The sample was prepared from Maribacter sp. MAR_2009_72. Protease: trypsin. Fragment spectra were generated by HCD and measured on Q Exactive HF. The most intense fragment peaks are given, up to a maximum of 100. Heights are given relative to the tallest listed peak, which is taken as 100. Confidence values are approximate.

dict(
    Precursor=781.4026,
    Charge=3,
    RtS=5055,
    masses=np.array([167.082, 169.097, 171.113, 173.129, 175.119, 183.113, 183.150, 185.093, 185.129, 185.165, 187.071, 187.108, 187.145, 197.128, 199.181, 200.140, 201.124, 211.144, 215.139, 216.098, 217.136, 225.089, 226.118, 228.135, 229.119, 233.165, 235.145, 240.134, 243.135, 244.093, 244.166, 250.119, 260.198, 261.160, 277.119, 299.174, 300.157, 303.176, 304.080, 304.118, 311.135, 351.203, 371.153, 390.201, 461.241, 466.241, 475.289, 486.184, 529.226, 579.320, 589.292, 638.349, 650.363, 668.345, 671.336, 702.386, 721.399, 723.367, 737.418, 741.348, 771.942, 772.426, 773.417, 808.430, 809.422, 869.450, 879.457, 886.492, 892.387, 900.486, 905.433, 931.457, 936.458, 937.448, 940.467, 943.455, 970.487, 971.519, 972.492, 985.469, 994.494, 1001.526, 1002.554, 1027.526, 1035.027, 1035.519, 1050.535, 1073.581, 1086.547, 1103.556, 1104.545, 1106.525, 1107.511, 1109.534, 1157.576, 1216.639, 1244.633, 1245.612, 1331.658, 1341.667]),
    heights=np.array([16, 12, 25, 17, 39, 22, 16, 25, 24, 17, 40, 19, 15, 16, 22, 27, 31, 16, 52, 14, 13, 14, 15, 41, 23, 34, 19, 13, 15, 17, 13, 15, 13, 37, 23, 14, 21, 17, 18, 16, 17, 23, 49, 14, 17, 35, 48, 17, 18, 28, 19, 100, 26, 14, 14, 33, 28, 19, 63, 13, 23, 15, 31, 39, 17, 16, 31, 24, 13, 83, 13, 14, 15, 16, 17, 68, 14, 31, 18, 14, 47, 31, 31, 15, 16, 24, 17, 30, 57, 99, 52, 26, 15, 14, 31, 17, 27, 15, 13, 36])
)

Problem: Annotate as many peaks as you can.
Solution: y2 +LK (260.198), y5 +GGT (475.289), y6 +Y (638.349), y7 +V (737.418), y8 +Y (900.486), y9 +A (971.519), y10 +D (1086.547), y11 +A (1157.576), y12 +S (1244.633), y13 +P (1341.667), y13^2 (671.336), b2 +LF (261.160), b3 +E (390.201), b4 +A (461.241), b5 +Q (589.292), b6 +L (702.386), b7 +A (773.417), b8 +L (886.492), b9 +D (1001.526), y4-NH3^2 (201.124), y21-NH3^2 (1106.525), a2 (233.165), internal GGT (216.098), internal ALD (300.157), internal DPSA (371.153)

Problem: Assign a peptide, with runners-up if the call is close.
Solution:
  LFEAQLALDPSADAYVYGGTLK (prob. 0.99)

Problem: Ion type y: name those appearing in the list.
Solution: y2, y5, y6, y7, y8, y9, y10, y11, y12 and y13.